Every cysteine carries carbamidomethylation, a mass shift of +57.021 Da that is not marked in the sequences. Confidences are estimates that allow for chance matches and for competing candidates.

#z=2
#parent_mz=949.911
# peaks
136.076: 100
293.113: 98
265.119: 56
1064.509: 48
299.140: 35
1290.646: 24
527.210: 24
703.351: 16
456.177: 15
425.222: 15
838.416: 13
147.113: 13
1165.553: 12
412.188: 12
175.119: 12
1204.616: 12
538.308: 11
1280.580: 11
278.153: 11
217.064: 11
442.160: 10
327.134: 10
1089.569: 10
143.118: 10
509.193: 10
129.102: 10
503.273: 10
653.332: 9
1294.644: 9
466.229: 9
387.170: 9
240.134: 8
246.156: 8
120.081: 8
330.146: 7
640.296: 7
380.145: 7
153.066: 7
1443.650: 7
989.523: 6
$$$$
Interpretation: YEYYDTPEGQDIFMK, 0.99
Modifications: none
Chemical formula: C87H119N17O29S
Intensity explained: 74%
Cleavages seen: 11 of 14
Protein match: NADH dehydrogenase [ubiquinone] 1 alpha subcomplex subunit 11 (LOC118265937, A0A2H1WS21)
Taxon: Spodoptera frugiperda
Neutral mass: 1897.807 Da
Peak assignments:
ion	m/z
immonium Y	136.076
b2	293.113
a2	265.119
y9	1064.509
internal YY-CO	299.140
internal PEGQD	527.210
b3	456.177
y3	425.222
y7	838.416
y1	147.113
y10	1165.553
y4	538.308
y11	1280.580
y2	278.153
internal YYD	442.160
internal YY	327.134
y1-H2O	129.102
y5	653.332
immonium F	120.081
internal PEGQDI	640.296
internal YDT	380.145
y12	1443.650

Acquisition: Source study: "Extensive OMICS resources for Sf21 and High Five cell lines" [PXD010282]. The study covers Spodoptera frugiperda and Trichoplusia ni. Recorded for this sample: strain: Sf21; material: cells; extract: tryptic peptides, high pH reversed-phase prefractionated; method: MaxQuant Andromeda peak list, HCD FTMS. Proteins were proteolysed with trypsin. Fragment m/z values are singly charged equivalents where a charge could be assigned, and as recorded otherwise.